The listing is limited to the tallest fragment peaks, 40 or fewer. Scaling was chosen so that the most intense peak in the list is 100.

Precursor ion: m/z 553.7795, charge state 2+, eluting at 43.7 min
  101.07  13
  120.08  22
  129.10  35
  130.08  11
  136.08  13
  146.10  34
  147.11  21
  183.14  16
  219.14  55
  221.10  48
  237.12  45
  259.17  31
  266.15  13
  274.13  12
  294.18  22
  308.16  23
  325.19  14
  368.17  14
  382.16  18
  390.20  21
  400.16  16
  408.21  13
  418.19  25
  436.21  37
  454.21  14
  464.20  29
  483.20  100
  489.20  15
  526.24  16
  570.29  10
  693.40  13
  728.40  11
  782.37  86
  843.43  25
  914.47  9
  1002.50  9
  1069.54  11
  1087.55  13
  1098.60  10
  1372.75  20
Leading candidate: NPIPDFEFK
ID confidence: high
Alternative assignments: none close
Mods: none; Chemical formula: C53H75N11O15; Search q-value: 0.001
Peak annotations:
782.37,y6
129.10,y1-H2O
308.16,b3-NH3
294.18,y2
120.08,imm F
147.11,y1
489.20,int. PDFE
325.19,b3
570.29,y4

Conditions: Digestion: trypsin.